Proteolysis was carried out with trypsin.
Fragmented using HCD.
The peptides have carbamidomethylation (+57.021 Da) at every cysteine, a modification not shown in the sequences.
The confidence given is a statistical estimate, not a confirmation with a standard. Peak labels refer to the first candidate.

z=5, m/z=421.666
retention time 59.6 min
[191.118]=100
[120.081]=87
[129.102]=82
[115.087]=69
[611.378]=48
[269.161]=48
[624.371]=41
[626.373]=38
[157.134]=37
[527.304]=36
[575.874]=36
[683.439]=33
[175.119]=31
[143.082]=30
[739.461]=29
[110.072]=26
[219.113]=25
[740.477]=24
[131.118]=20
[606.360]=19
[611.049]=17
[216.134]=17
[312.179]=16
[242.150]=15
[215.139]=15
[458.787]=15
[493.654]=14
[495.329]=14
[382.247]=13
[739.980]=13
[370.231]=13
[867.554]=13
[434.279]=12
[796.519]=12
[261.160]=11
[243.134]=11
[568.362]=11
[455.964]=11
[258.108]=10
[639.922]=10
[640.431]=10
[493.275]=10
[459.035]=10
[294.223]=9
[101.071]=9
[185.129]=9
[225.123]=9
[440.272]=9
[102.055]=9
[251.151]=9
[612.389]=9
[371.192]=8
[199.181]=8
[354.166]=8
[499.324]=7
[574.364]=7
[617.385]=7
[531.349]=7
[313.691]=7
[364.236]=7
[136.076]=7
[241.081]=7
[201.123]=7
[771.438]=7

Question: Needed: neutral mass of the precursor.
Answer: From (m/z − 1.00728) × 5 we get 2103.294 Da.

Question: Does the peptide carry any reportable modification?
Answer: None.

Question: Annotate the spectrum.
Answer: 175.12 (y_1), 312.18 (y_2), 440.27 (y_3), 527.30 (y_4), 626.37 (y_5), 313.69 (y_5^2+), 739.46 (y_6), 370.23 (y_6^2+), 867.55 (y_7), 434.28 (y_7^2+), 575.87 (y_10^2+), 639.92 (y_11^2+), 455.96 (y_12^3+), 796.52 (y_14^2+), 531.35 (y_14^3+), 574.36 (y_15^3+), 143.08 (b_2), 493.65 (b_14^3+), 115.09 (a_2), 371.19 (int. LQE), 101.07 (Q immonium), 102.06 (E immonium), 110.07 (H immonium)

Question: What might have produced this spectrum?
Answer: AALQELLSKGLIKLVSKHR
Probability: 99%
Other possibilities: none

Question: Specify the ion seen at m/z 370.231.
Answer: m/z: 370.231 | Ion: y_6^2+ | Description: the last 6 residues (LVSKHR), charge 2+

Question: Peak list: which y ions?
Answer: y1, y2, y3, y4, y5, y6, y7, y10, y11, y12, y14 and y15.